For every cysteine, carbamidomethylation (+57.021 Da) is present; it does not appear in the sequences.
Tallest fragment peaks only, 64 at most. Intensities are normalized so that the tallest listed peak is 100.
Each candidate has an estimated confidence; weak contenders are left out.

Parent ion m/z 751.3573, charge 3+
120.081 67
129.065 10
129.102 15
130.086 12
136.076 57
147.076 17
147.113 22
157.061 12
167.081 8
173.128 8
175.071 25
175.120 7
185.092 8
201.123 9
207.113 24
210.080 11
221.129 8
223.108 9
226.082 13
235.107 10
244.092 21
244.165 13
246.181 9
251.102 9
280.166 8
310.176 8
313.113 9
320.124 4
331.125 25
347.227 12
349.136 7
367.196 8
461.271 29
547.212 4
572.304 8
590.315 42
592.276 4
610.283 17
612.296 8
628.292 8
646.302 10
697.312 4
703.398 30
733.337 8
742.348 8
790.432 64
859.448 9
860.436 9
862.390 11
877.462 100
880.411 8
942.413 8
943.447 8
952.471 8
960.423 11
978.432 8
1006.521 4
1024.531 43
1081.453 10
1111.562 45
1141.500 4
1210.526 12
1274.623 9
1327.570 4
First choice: SSSSPSLSGTSYSFSSLENTVK [secure, 99%]
Formula: C95H150N24O39
Calculated monoisotopic mass: 2251.0492 Da
Precursor mass error: +0.4 ppm
Explained intensity: 81%
Bonds covered: 16 of 21
Neutral mass: 2251.050 Da
Order taken from the database: P5-S6, G9-S11
Peak assignments:
ion	m/z
imm F	120.081
y1-H2O	129.102
y1-NH3	130.086
imm Y	136.076
a2	147.076
y1	147.113
b2-H2O	157.061
int. SP-H2O	167.081
int. SL-CO	173.128
b2	175.071
int. SP	185.092
int. SL	201.123
int. SF-CO	207.113
int. SY-CO	223.108
int. SF	235.107
b3-H2O	244.092
y2	246.181
int. SY	251.102
b4-H2O	331.125
y3	347.227
b4	349.136
y4	461.271
y5-H2O	572.304
y5	590.315
b7-H2O	628.292
b7	646.302
y6	703.398
b8	733.337
y7	790.432
y8-H2O	859.448
y16 2+	860.436
y8	877.462
y18 2+	952.471
b11-H2O	960.423
b11	978.432
y9-H2O	1006.521
y9	1024.531
y10	1111.562
b12	1141.500
b13-H2O	1210.526
y11	1274.623

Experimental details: Organism of origin: Homo sapiens. For these spectra the fragmentation method was HCD.